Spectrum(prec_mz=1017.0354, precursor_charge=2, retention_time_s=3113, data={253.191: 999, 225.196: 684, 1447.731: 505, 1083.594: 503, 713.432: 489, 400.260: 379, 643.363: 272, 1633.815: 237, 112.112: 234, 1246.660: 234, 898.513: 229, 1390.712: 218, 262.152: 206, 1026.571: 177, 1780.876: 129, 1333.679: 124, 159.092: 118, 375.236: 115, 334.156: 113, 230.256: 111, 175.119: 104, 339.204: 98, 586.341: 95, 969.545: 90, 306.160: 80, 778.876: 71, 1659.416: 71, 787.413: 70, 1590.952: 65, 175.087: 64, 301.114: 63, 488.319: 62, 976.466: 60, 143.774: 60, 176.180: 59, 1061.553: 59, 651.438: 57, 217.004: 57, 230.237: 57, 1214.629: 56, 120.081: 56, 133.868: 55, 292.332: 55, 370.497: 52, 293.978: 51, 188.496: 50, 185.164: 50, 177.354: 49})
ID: (+26.02)-LLFWGGSYGGAGQPQLISR - 85%
Modified residues: an acetaldehyde adduct on the N-terminus | Theoretical neutral mass: 2032.0530 Da | Precursor mass error: +1.6 ppm | Intensity explained: 84% | Backbone bonds with an ion: 15 of 18 | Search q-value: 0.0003 | Measured neutral mass: 2032.056 Da | Residues whose order the peaks leave open: L1-L2, G12-Q13, P14-Q15
Identified fragments: 175.119 = y1, 262.152 = y2, 375.236 = y3, 488.319 = y4, 713.432 = y6, 898.513 = y8, 969.545 = y9, 1026.571 = y10, 1083.594 = y11, 1246.660 = y12, 1333.679 = y13, 1390.712 = y14, 1447.731 = y15, 1633.815 = y16, 1780.876 = y17, 253.191 = b2, 400.260 = b3, 586.341 = b4, 643.363 = b5, 787.413 = b7, 112.112 = a1, 225.196 = a2, 306.160 = int FW-28, 334.156 = int FW, 339.204 = int PQL, 120.081 = immonium F, 159.092 = immonium W

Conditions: Digest: trypsin. Instrument of acquisition: Q Exactive.